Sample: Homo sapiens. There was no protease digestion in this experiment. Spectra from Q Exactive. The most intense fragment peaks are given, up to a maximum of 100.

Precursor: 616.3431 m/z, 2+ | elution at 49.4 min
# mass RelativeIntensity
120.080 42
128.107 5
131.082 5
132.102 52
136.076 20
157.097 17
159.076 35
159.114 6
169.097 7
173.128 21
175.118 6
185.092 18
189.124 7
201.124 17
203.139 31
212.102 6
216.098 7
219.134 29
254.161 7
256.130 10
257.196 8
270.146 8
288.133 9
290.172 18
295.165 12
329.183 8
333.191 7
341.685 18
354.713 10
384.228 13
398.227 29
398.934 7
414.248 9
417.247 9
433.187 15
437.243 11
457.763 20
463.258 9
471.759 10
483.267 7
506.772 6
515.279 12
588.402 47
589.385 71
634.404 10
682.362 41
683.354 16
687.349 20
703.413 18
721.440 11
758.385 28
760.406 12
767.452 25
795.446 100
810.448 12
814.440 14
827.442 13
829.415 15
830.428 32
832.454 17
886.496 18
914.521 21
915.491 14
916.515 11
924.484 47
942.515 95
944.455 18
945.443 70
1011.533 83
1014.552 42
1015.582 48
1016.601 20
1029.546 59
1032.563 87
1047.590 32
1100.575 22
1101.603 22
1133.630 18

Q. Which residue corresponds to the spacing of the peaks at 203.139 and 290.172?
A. The spacing of 87.033 matches serine (S), whose residue mass is 87.032.

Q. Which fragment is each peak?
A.
m/z 132.102: y1
m/z 203.139: y2
m/z 290.172: y3
m/z 437.243: y4
m/z 1047.590: y10
m/z 185.092: b2
m/z 256.130: b3
m/z 483.267: b5
m/z 682.362: b7
m/z 341.685: b7^2+
m/z 795.446: b8
m/z 398.227: b8^2+
m/z 942.515: b9
m/z 471.759: b9^2+
m/z 1029.546: b10
m/z 515.279: b10^2+
m/z 1100.575: b11
m/z 1011.533: b10-18
m/z 157.097: a2
m/z 767.452: a8
m/z 914.521: a9
m/z 120.080: imm. F

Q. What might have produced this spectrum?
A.
1. SPAARAQLFSAL [0.99]

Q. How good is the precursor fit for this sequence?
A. Using the theoretical m/z of 616.3433, one obtains an error of -0.3 ppm.

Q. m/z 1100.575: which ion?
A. At m/z 1100.575: b11, corresponding to the first 11 residues (SPAARAQLFSA), charge 1+.